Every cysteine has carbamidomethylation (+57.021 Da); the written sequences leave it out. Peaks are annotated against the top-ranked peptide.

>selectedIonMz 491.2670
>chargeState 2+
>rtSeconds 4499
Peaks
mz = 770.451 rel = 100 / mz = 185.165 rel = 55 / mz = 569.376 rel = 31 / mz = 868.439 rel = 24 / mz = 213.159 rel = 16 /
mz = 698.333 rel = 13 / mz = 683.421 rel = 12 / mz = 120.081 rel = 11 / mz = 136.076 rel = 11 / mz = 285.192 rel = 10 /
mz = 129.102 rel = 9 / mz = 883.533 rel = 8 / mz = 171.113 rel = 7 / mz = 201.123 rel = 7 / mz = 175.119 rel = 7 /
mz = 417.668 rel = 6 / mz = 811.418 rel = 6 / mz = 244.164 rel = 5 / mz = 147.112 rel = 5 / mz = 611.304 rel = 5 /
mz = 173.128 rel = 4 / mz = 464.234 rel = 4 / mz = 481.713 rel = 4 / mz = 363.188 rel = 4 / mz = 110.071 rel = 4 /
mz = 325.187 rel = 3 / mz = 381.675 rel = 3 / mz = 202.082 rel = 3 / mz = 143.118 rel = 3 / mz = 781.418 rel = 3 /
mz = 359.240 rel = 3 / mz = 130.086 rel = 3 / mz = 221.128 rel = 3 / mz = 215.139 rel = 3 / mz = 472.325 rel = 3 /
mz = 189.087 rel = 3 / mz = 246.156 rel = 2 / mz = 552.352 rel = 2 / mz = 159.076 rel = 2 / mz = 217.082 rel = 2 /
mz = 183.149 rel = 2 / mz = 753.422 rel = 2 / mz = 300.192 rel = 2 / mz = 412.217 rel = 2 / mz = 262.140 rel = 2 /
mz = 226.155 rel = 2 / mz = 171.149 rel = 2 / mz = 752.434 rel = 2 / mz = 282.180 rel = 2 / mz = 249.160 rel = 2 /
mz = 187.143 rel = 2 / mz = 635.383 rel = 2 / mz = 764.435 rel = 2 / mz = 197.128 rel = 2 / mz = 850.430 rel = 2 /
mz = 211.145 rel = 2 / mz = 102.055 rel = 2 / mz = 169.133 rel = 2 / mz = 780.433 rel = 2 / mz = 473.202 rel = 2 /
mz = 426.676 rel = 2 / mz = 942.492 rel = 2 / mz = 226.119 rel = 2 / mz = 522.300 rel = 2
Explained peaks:
147.112	y1 +K
262.140	y2 +D
363.188	y3 +T
464.234	y4 +T
611.304	y5 +F
698.333	y6 +S
811.418	y7 +L
868.439	y8 +G
171.113	b2 +IG
129.102	y1-H2O
130.086	y1-NH3
850.430	y8-H2O
143.118	a2
120.081	imm(F)
Top candidate: IGLSFTTDK 0.99
PTMs: none
Elemental formula: C44H72N10O15
Monoisotopic mass: 980.5179 Da
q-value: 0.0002
Order not fixed by the main ion series: none

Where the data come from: The digesting enzyme was trypsin. The experiment used HCD for fragmentation.